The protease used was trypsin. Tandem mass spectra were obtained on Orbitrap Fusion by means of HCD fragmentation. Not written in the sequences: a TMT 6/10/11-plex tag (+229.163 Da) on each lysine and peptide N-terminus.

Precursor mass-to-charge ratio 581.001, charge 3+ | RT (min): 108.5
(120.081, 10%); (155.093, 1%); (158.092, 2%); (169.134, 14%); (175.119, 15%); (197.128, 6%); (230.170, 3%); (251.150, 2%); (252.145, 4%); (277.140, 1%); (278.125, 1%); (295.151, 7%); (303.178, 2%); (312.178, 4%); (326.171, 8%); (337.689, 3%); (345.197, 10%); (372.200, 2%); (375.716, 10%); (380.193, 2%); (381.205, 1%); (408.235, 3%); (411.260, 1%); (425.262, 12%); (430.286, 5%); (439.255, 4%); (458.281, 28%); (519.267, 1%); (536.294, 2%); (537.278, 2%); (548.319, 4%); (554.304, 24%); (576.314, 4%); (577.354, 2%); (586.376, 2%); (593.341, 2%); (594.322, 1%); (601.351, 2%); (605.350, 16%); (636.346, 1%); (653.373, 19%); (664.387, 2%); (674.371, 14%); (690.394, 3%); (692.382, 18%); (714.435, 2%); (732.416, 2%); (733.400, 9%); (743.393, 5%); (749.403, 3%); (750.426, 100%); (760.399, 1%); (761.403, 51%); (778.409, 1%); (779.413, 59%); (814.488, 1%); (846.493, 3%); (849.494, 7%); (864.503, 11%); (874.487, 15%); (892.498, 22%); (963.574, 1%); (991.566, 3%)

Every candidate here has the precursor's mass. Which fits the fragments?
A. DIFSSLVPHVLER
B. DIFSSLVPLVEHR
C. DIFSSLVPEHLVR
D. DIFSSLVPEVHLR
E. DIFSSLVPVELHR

E fits best. Matching b and y ions: 12 for A, 13 for B, 12 for C, 13 for D and 15 for E.

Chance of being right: 0.99
Marked peaks: 175.119 y1, 312.178 y2, 425.262 y3, 554.304 y4, 653.373 y5, 750.426 y6, 375.716 y6++, 849.494 y7, 345.197 b1, 458.281 b2, 605.350 b3, 692.382 b4, 779.413 b5, 892.498 b6, 991.566 b7, 158.092 y1-NH3, 295.151 y2-NH3, 408.235 y3-NH3, 536.294 y4-H2O, 537.278 y4-NH3, 636.346 y5-NH3, 732.416 y6-H2O, 733.400 y6-NH3, 690.394 y12-NH3++, 674.371 b4-H2O, 761.403 b5-H2O, 874.487 b6-H2O, 430.286 a2, 577.354 a3, 664.387 a4, 864.503 a6, 963.574 a7, 169.134 internal VP-CO, 197.128 internal VP, 251.150 internal LH, 326.171 internal PVE, 380.193 internal ELH, 439.255 internal PVEL, 576.314 internal PVELH, 120.081 imm F, 230.170 tag ion